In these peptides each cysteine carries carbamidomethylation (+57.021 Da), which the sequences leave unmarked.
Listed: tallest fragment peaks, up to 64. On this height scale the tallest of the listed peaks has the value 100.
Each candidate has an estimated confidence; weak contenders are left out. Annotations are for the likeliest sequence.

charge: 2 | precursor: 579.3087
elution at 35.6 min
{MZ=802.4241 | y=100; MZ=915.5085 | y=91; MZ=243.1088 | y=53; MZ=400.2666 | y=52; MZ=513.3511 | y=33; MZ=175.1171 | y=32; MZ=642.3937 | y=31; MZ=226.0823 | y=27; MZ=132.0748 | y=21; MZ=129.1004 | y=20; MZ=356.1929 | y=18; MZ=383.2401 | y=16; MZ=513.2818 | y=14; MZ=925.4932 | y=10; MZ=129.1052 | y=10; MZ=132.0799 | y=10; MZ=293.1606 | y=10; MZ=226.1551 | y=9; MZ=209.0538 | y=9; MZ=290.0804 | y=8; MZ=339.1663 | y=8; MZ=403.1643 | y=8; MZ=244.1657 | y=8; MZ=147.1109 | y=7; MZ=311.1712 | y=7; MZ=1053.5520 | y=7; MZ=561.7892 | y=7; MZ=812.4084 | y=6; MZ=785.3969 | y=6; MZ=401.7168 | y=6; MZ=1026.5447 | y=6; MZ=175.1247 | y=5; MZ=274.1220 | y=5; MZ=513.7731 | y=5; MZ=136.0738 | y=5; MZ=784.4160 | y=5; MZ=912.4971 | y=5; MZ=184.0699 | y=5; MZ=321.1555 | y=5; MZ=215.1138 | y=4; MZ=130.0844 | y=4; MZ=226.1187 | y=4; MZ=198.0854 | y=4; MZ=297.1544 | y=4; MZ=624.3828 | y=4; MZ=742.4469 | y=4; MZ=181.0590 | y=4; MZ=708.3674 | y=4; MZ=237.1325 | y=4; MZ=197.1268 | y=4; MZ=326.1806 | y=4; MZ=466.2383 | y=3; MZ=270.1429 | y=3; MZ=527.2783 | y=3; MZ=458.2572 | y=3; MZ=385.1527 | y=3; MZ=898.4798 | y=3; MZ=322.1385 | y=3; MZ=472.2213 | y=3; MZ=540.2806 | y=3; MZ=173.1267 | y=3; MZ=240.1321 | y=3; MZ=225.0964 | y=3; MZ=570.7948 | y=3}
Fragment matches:
175.1171	y1 +R
400.2666	y3 +PK
513.3511	y4 +I
642.3937	y5 +E
802.4241	y6 +C
401.7168	y6^2
915.5085	y7 +L
458.2572	y7^2
243.1088	b2 +NQ
356.1929	b3 +L
383.2401	y3-NH3
624.3828	y5-H2O
784.4160	y6-H2O
785.3969	y6-NH3
898.4798	y7-NH3
1026.5447	y8-NH3
513.2818	y8-H2O^2
513.7731	y8-NH3^2
225.0964	b2-H2O
226.0823	b2-NH3
339.1663	b3-NH3
215.1138	a2
570.7948	prec-NH3^2
226.1551	int PK
274.1220	int LC
290.0804	int CE
385.1527	int LCE-H2O
403.1643	int LCE
Interpretation: NQLCEIPKR (99%)
Modifications: only the fixed ones | Source protein: Leucine-rich repeat-containing protein 40 (LRRC40, Q9H9A6) | Organism: Homo sapiens | Precursor neutral mass: 1156.603 Da

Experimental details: Species of origin: Homo sapiens. Experimental condition: clinical group: histologically normal; time: fetal; material: liver; extract: basic reversed-phase peptide fractionation; method: basic reversed-phase fractionation, LTQ Orbitrap Elite; fraction: 16. Proteins were cut into peptides with trypsin. Which fragmentation method? HCD.